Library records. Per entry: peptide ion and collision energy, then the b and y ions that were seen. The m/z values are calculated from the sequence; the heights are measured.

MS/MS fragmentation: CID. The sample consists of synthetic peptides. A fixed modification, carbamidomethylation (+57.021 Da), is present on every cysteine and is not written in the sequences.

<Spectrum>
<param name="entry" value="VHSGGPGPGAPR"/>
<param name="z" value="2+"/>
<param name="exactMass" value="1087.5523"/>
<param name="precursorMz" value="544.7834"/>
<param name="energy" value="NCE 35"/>
<mz_values>175.119 237.135 272.172 324.167 326.182 343.209 345.172 373.683 381.188 409.201 426.720 438.210 495.249 497.283 554.305 592.284 651.357 689.337 708.379 746.358 765.400 817.395 852.432 914.448</mz_values>
<intensity_values>2 47 12 8 1 2 1 1 2 1 1 11 26 5 1 4 20 1 7 2 24 14 100 1</intensity_values>
<assignment>"y1" "b2" "y2" "b3" "y7(2+)" "y3" "b8(2+)" "b9(2+)" "b4" "b10(2+)" "y10(2+)" "b5" "y11(2+)" "y5" "y6" "b7" "y7" "b8" "y8" "b9" "y9" "b10" "y10" "b11"</assignment>
</Spectrum>

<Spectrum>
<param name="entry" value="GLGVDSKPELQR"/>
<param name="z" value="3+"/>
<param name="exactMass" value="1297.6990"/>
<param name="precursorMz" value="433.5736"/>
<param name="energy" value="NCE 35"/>
<mz_values>152.092 171.113 175.119 228.134 273.156 303.178 321.682 327.203 329.182 385.730 416.262 429.246 442.230 486.759 498.772 529.262 536.293 545.304 562.801 564.804 621.346 642.357 657.357 770.452 857.484 883.452 972.511</mz_values>
<intensity_values>1 8 1 3 1 1 2 6 1 1 1 1 1 23 1 1 4 1 1 100 1 2 1 1 1 1 1</intensity_values>
<assignment>"y2(2+)" "b2" "y1" "b3" "y4(2+)" "y2" "y5(2+)" "b4" "b7(2+)" "y6(2+)" "y3" "y7(2+)" "b5" "y8(2+)" "b10(2+)" "b6" "y9(2+)" "y4" "b11(2+)" "y10(2+)" "y11(2+)" "y5" "b7" "y6" "y7" "b9" "y8"</assignment>
</Spectrum>

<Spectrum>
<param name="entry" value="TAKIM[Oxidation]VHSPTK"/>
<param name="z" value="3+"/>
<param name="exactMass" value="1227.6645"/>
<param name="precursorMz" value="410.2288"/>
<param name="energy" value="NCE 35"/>
<mz_values>124.584 147.113 173.092 173.110 207.639 216.626 248.160 281.157 285.156 301.187 330.691 334.690 345.213 399.221 414.271 432.245 442.737 464.750 491.263 528.797 541.787 561.307 564.316 569.304 660.375 668.373 797.434 815.408 884.466 928.492 981.519</mz_values>
<intensity_values>1 9 12 12 1 1 2 2 11 2 1 3 10 23 4 29 10 24 7 100 51 4 33 11 4 4 2 1 1 2 1</intensity_values>
<assignment>"y2(2+)" "y1" "b2" "y3(2+)" "b4(2+)" "y4(2+)" "y2" "b5(2+)" "y5(2+)" "b3" "b6(2+)" "y6(2+)" "y3" "b7(2+)" "b4" "y4" "b8(2+)" "y8(2+)" "b9(2+)" "y9(2+)" "b10(2+)" "b5" "y10(2+)" "y5" "b6" "y6" "b7" "y7" "b8" "y8" "b9"</assignment>
</Spectrum>

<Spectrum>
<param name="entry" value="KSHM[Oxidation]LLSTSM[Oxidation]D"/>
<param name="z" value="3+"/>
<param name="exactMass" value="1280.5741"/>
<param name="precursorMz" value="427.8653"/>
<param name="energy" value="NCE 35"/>
<mz_values>134.045 177.100 216.134 250.618 281.080 307.160 353.193 363.702 368.112 457.742 469.160 500.229 501.258 533.731 556.192 574.776 577.247 613.313 669.276 726.397 782.360 813.429 914.476 929.395 1001.508</mz_values>
<intensity_values>15 1 1 1 11 2 3 6 4 9 3 2 37 2 9 100 8 1 1 1 1 1 1 1 1</intensity_values>
<assignment>"y1" "b3(2+)" "b2" "b4(2+)" "y2" "b5(2+)" "b3" "b6(2+)" "y3" "b8(2+)" "y4" "b4" "b9(2+)" "y9(2+)" "y5" "b10(2+)" "y10(2+)" "b5" "y6" "b6" "y7" "b7" "b8" "y8" "b9"</assignment>
</Spectrum>

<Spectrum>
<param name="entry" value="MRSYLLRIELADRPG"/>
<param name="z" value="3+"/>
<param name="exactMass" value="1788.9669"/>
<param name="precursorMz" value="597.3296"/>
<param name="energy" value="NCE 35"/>
<mz_values>173.092 188.094 258.132 288.149 326.168 329.193 375.181 379.196 435.738 444.220 460.760 515.257 517.302 538.244 570.330 581.824 626.872 628.341 638.366 651.328 673.884 708.404 731.398 751.920 757.384 764.412 809.448 870.468 920.513 1026.569 1033.598 1139.653 1461.788</mz_values>
<intensity_values>5 1 2 7 4 24 4 3 4 15 32 27 20 14 46 46 8 29 6 16 10 15 100 74 17 12 15 18 2 1 3 1 1</intensity_values>
<assignment>"y2" "b3(2+)" "y5(2+)" "b2" "b5(2+)" "y3" "b3" "y7(2+)" "y8(2+)" "y4" "b7(2+)" "y5" "b8(2+)" "b4" "y10(2+)" "b9(2+)" "y11(2+)" "y6" "b10(2+)" "b5" "b11(2+)" "y12(2+)" "b12(2+)" "y13(2+)" "y7" "b6" "b13(2+)" "y8" "b7" "y9" "b8" "y10" "b12"</assignment>
</Spectrum>

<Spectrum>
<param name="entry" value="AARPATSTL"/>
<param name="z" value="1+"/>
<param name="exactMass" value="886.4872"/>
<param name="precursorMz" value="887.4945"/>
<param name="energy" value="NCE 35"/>
<mz_values>299.183 320.182 396.235 421.229 467.272 492.266 568.320 589.319 655.352 745.420 756.400 816.457</mz_values>
<intensity_values>55 2 3 4 8 1 6 100 16 21 38 7</intensity_values>
<assignment>"b3" "y3" "b4" "y4" "b5" "y5" "b6" "y6" "b7" "y7" "b8" "y8"</assignment>
</Spectrum>

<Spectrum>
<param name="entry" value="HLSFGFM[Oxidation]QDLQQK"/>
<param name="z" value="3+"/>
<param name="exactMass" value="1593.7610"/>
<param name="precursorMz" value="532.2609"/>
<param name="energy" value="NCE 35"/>
<mz_values>202.119 243.129 251.150 271.640 275.171 316.174 338.182 345.174 380.203 403.230 418.692 453.721 482.721 485.251 516.314 540.234 542.272 555.766 596.776 629.300 631.341 660.806 672.816 689.341 724.835 729.358 759.400 836.376 906.435 964.435 1053.503 1079.462 1192.546 1257.593 1320.604</mz_values>
<intensity_values>1 1 5 1 18 2 4 8 12 25 100 77 35 10 38 20 20 3 43 3 39 29 5 88 41 1 61 19 7 3 1 6 9 1 1</intensity_values>
<assignment>"y3(2+)" "b4(2+)" "b2" "b5(2+)" "y2" "y5(2+)" "b3" "b6(2+)" "y6(2+)" "y3" "b7(2+)" "y7(2+)" "b8(2+)" "b4" "y4" "b9(2+)" "b5" "y9(2+)" "b10(2+)" "y10(2+)" "y5" "b11(2+)" "y11(2+)" "b6" "b12(2+)" "y12(2+)" "y6" "b7" "y7" "b8" "y8" "b9" "b10" "y10" "b11"</assignment>
</Spectrum>

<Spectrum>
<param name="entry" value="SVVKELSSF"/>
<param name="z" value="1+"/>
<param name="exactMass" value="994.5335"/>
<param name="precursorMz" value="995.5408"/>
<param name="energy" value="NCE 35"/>
<mz_values>286.176 340.150 414.271 453.234 543.314 582.277 656.398 710.372 743.430 809.440 830.462 908.509</mz_values>
<intensity_values>4 1 12 1 55 2 100 50 79 42 100 2</intensity_values>
<assignment>"b3" "y3" "b4" "y4" "b5" "y5" "b6" "y6" "b7" "y7" "b8" "y8"</assignment>
</Spectrum>

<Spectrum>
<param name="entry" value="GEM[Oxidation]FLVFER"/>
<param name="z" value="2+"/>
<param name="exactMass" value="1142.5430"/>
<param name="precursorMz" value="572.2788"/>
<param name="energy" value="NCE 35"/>
<mz_values>175.119 187.071 304.162 332.195 334.107 451.230 479.247 481.175 543.768 550.298 594.259 663.382 693.328 810.451 840.396 957.486 969.439 1086.529</mz_values>
<intensity_values>5 3 17 1 18 100 87 15 4 94 48 34 70 45 15 15 11 1</intensity_values>
<assignment>"y1" "b2" "y2" "y5(2+)" "b3" "y3" "y7(2+)" "b4" "y8(2+)" "y4" "b5" "y5" "b6" "y6" "b7" "y7" "b8" "y8"</assignment>
</Spectrum>

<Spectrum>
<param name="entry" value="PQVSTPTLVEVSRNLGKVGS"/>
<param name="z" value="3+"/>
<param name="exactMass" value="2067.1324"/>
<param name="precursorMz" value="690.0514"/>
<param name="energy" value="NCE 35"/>
<mz_values>224.132 226.119 262.140 325.187 390.235 412.219 447.256 459.262 508.796 513.267 560.340 573.317 610.320 622.852 674.383 697.886 711.367 729.917 754.907 778.444 811.449 824.451 828.968 830.484 839.960 872.484 904.007 917.516 922.018 953.541 982.052 986.047 1016.585 1052.562 1145.627 1151.631 1238.663 1244.696 1357.780 1508.807 1555.880 1678.912</mz_values>
<intensity_values>1 9 1 7 1 1 2 1 2 1 1 1 1 1 1 2 1 1 1 26 2 1 9 1 2 54 10 2 100 1 1 9 1 1 2 1 1 1 1 1 1 1</intensity_values>
<assignment>"y5(2+)" "b2" "y3" "b3" "y4" "b4" "y5" "y9(2+)" "y10(2+)" "b5" "y6" "y11(2+)" "b6" "y12(2+)" "y7" "b13(2+)" "b7" "y14(2+)" "b14(2+)" "y15(2+)" "b15(2+)" "b8" "y16(2+)" "y8" "b16(2+)" "y17(2+)" "b17(2+)" "y9" "y18(2+)" "b18(2+)" "b19(2+)" "y19(2+)" "y10" "b10" "y11" "b11" "b12" "y12" "y13" "b14" "y15" "b16"</assignment>
</Spectrum>